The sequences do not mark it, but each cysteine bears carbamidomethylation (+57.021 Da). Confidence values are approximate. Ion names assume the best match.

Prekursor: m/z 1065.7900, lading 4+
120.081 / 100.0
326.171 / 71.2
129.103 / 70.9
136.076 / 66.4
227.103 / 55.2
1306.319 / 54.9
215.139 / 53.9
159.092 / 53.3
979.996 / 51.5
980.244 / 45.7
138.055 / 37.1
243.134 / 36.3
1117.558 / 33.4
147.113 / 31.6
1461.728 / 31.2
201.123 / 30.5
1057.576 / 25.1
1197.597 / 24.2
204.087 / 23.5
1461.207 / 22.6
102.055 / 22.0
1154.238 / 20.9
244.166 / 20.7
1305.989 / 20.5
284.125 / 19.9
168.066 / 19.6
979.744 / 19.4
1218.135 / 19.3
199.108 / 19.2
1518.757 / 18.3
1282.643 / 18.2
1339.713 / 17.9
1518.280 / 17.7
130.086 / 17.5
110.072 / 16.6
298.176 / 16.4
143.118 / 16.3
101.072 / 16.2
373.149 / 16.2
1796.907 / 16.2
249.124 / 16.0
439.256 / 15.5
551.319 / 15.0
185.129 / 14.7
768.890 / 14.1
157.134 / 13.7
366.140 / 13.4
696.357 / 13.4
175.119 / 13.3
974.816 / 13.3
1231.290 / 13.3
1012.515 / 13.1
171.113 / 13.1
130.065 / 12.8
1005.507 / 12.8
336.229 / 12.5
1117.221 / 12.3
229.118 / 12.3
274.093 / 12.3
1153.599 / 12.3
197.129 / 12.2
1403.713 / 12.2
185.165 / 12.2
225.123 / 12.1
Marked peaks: y1 +K (147.113), y5 (551.319), y19^2 (1153.599), y20^2 +E (1218.135), y21^2 +E (1282.643), y23^2 +EL (1403.713), y27^3 (1117.221), y29^3 +LQ (1197.597), y32^3 +PEV (1305.989), y32^4 (979.744), b2 +EL (243.134), y1-H2O (129.103), y1-NH3 (130.086), b2-H2O (225.123), b3-H2O (326.171), a1 (102.055), a2 (215.139), internal-PEVL (439.256), internal-PEVLQE (696.357), imm(Q) (101.072), imm(H) (110.072), imm(F) (120.081), imm(W) (159.092), y32^4+i (979.996), y32^4+2i (980.244), y27^3+i (1117.558), y32^3+i (1306.319)
Rank 1: ELTPEVLQEWLDELEEMMLVVHMPRFRIEDGFSLK as its M+1 isotope
How sure: strong, 90%
Chemical formula: C192H300N46O57S3 | Theoretical neutral mass: 4258.1153 Da | Matched intensity: 54% | Protein: Antithrombin-III (SERPINC1, P01008) | Location: 330-364 | Taxon: Homo sapiens | Residues whose order the peaks leave open: E1-L2, P4-V6, L7-Q8, E9-D12, E13-L14, M17-D30, G31-L34

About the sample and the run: Sample from Homo sapiens. The sample: material: blood plasma; clinical group: obesity; extract: undepleted plasma digest. The proteins had been digested by trypsin. MS2 fragmentation method: HCD.